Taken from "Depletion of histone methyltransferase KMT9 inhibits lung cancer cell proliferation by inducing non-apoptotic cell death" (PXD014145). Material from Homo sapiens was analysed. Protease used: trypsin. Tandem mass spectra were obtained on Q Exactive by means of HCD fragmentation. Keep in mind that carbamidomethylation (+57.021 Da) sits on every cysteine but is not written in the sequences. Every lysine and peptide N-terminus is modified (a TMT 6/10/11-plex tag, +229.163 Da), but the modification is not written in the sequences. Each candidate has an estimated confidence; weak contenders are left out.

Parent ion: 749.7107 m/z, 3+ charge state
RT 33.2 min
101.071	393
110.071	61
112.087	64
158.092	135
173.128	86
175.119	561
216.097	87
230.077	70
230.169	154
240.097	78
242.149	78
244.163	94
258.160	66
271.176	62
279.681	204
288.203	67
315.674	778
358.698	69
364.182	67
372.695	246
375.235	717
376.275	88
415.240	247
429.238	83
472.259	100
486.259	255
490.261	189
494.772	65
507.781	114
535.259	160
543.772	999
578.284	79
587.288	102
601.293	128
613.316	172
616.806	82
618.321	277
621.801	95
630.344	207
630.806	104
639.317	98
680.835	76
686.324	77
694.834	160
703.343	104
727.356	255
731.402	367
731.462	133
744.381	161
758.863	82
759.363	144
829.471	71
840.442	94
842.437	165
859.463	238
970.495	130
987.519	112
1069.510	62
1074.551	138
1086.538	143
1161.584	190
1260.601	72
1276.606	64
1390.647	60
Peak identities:
* 101.07 = Q immonium
* 112.09 = R-NH3 immonium
* 158.09 = y1-NH3
* 175.12 = y1
* 216.10 = internal SQ
* 230.08 = internal DN
* 230.17 = tag ion
* 242.15 = internal QL
* 258.16 = b2++
* 271.18 = y2-NH3
* 288.20 = y2
* 315.67 = b3++
* 364.18 = b4-NH3++
* 372.70 = b4++
* 375.24 = y3
* 429.24 = b5++
* 486.26 = b6++
* 490.26 = y4
* 535.26 = b7-NH3++
* 543.77 = b7++
* 578.28 = b8-H2O++
* 587.29 = b8++
* 601.29 = y5-NH3
* 613.32 = b3-NH3
* 618.32 = y5
* 621.80 = b9-H2O++
* 630.34 = b3
* 630.81 = b9++
* 686.32 = b10-NH3++
* 694.83 = b10++
* 727.36 = b4-NH3
* 731.40 = y6
* 744.38 = b4
* 758.86 = b11++
* 759.36 = b11++ iso1
* 840.44 = b5-NH3
* 842.44 = y7-NH3
* 859.46 = y7
* 970.50 = y8-NH3
* 987.52 = y8
* 1069.51 = b7-NH3
* 1074.55 = y9
* 1086.54 = b7
* 1161.58 = y10
* 1260.60 = b9
* 1276.61 = y11
* 1390.65 = y12
Candidate peptides:
* REDNLNDSSQQLQDSLR, 0.99
Mods: only the fixed ones
Calculated mass: 2246.1090 Da
Error: +0.6 ppm
Share of listed intensity explained: 84%
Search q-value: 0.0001
Protein match: ELKS/Rab6-interacting/CAST family member 1 (ERC1, Q8IUD2)
Position in protein: 817-833
Residues whose order the peaks leave open: R1-E2